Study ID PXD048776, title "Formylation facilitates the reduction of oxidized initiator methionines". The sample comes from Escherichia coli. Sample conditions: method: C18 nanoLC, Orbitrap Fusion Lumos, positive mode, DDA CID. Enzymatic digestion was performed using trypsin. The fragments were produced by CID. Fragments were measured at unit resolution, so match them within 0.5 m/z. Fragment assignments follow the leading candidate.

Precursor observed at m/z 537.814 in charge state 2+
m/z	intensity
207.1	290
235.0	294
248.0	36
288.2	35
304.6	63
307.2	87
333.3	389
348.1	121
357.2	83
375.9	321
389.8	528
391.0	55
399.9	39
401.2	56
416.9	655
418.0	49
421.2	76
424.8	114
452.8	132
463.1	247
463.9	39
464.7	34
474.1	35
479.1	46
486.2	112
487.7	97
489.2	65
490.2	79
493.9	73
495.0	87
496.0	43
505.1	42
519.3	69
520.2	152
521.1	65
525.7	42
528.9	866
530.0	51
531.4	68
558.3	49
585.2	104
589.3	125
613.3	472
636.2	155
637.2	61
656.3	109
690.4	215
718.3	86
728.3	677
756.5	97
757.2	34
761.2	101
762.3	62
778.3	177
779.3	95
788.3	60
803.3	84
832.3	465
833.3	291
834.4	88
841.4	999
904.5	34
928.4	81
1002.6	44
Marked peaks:
357.2,y3 +PIK
486.2,y4 +E
585.2,y5 +V
656.3,y6 +A
803.3,y7 +F
904.5,y8 +T
452.8,y8++
490.2,b5
589.3,b6 +V
718.3,b7 +E
928.4,b9 +PI
401.2,b4-H2O
528.9,parent-H2O++
Leading candidate: GLTFAVEPIK (confidence 0.90)
Explained intensity: 19%; Cleavages seen: 7 of 9; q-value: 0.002; Source protein: Uncharacterized protein YiiQ (yiiQ, P32160); Protein positions: 178-187; Neutral mass: 1073.613 Da